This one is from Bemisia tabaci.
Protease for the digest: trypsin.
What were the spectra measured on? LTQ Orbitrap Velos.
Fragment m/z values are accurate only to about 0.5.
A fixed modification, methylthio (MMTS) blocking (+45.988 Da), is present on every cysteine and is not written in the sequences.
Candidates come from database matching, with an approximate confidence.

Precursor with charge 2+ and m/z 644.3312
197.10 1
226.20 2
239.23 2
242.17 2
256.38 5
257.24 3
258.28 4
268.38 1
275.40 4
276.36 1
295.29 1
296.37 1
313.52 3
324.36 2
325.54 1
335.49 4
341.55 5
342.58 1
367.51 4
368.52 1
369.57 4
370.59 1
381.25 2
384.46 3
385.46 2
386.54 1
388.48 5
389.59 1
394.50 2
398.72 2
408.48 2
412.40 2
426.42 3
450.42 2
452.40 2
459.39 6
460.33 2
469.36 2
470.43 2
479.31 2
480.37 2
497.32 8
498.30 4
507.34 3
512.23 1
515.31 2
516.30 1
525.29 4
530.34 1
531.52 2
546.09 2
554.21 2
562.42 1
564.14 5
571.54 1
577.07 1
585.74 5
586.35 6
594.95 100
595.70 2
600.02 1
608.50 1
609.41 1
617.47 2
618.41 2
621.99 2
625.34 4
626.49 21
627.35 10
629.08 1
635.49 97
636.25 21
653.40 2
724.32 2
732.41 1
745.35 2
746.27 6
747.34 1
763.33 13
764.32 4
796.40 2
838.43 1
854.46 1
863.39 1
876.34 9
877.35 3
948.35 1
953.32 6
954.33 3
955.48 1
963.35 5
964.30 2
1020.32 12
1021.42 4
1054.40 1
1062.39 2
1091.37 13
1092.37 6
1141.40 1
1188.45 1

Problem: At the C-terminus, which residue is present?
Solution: The residue is lysine (K).

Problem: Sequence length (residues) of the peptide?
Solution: Peptide length = 13 residues.

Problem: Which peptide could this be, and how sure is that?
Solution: VPAGSIQANDTSK
ID confidence: 99%

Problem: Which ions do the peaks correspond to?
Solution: y5 = 564.14; y7 +QA = 763.33; y8 +I = 876.34; y9 +S = 963.35; y10 +G = 1020.32; y11 +A = 1091.37; y12^2 +P = 594.95; b6 = 525.29; b7 +Q = 653.40; b10 +AND = 953.32; y7-17 = 746.27; a6 = 497.32; a7 = 625.34; p-18^2 = 635.49; y7-17+i = 747.34; y7+i = 764.32; y8+i = 877.35; b10+i = 954.33; y9+i = 964.30; y10+i = 1021.42; y11+i = 1092.37

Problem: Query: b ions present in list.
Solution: b6, b7 and b10.